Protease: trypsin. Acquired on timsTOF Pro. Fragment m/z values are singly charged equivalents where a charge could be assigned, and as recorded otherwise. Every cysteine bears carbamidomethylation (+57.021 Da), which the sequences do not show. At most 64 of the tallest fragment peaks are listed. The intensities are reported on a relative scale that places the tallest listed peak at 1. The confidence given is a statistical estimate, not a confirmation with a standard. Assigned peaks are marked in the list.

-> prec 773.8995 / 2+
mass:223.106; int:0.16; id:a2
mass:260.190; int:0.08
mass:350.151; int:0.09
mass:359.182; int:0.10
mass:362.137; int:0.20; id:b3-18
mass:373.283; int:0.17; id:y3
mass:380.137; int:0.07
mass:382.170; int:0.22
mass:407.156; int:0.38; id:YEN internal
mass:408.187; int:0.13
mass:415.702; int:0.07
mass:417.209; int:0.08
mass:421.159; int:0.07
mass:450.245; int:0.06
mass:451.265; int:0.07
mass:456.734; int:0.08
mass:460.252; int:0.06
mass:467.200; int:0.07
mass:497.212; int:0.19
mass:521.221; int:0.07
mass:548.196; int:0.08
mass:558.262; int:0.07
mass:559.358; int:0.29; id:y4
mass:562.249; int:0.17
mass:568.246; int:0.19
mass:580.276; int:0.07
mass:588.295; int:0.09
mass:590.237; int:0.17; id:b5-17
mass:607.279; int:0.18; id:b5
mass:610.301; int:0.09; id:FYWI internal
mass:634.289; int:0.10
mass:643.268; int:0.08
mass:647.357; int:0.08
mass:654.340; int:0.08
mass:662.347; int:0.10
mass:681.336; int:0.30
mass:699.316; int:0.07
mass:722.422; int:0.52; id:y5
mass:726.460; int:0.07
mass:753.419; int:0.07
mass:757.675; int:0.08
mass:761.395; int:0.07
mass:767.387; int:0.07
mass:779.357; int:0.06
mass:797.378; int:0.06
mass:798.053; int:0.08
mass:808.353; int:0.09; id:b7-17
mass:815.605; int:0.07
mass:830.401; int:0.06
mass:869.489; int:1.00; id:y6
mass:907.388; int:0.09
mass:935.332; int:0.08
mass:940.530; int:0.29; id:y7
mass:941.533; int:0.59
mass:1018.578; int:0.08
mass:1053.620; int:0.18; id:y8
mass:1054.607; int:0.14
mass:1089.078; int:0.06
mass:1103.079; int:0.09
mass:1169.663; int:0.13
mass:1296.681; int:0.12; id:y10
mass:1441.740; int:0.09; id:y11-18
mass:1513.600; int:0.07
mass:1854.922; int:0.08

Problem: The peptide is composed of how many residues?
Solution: 12 residues in total.

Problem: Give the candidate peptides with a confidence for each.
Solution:
* SYENLAFYWILK, 0.99

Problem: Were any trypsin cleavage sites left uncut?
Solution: No.